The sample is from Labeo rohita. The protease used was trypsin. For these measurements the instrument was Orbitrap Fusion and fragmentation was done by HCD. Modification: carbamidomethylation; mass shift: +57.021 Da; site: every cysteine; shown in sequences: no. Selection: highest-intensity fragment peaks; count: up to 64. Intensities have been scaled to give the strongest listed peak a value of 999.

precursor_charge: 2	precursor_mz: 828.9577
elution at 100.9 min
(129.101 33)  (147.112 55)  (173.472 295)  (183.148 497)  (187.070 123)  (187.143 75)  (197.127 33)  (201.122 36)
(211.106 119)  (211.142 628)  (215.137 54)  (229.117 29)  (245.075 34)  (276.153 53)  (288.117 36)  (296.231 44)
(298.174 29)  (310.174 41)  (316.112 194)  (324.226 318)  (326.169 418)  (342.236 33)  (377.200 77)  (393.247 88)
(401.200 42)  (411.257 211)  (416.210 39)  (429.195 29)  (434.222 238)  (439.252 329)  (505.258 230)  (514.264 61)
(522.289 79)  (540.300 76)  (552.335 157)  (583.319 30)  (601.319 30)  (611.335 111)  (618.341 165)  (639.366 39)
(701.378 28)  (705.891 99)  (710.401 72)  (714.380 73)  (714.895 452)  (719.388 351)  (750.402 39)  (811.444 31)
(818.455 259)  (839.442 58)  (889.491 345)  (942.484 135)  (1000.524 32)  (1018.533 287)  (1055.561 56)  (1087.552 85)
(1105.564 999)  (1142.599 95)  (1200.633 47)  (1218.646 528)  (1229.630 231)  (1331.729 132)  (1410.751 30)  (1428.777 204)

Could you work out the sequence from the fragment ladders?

Converting the precursor at m/z 828.9577 (2+) to neutral mass gives 1655.901 Da.

y ladder, starting at 19.018 for water plus a proton, read from the C-terminus:
y1 147.112: +128.094 = K
y2 276.153: +129.041 = E
y3 377.200: +101.047 = T
y4 434.222: +57.022 = G
y5 505.258: +71.036 = A
y6 618.341: +113.083 = L/I
y7 719.388: +101.047 = T
y8 818.455: +99.067 = V
y9 889.491: +71.036 = A
y10 1018.533: +129.042 = E
y11 1105.564: +87.031 = S
y12 1218.646: +113.082 = L/I
y13 1331.729: +113.083 = L/I
y14 1428.777: +97.048 = P
End of the y ladder to MH+: 228.13 = unidentified residues

From the N-terminus, the b series, with one proton (1.007) as its origin:
b2 229.117: +228.110 = a gap that may be D + L/I, or E + V, or M + P (this step gives no order)
b3 326.169: +97.052 = P
b4 439.252: +113.083 = L/I
b5 552.335: +113.083 = L/I
b6 639.366: +87.031 = S
b8 839.442: +200.076 = a gap that may be A + E (this step gives no order)

Reading, N- to C-terminus: [228.110]PLLSEAVTLAGTEK (unresolved stretches are given as masses). Each L may be isoleucine.

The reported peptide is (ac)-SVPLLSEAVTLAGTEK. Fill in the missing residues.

228.110: (ac)-SV, 228.111 by calculation
The whole peptide comes to 1655.898 Da, against 1655.901 measured.

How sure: 0.99
Fragment annotation:
129.10,y1-H2O
147.11,y1
183.15,PL-CO internal
187.14,TL-CO internal
197.13,VP internal
201.12,a2
211.11,b2-H2O
211.14,PL internal
215.14,TL internal
229.12,b2
276.15,y2
288.12,SEA internal
298.17,a3
324.23,PLL internal
326.17,b3
377.20,y3
401.20,LSEA internal
411.26,a4
416.21,y4-H2O
434.22,y4
439.25,b4
505.26,y5
540.30,PLLSE internal
552.34,b5
601.32,y6-NH3
611.34,PLLSEA internal
618.34,y6
639.37,b6
701.38,y7-H2O
705.89,y14-H2O++
714.90,y14++
719.39,y7
750.40,b7-H2O
818.46,y8
839.44,b8
889.49,y9
1000.52,y10-H2O
1018.53,y10
1087.55,y11-H2O
1105.56,y11
1200.63,y12-H2O
1218.65,y12
1331.73,y13
1428.78,y14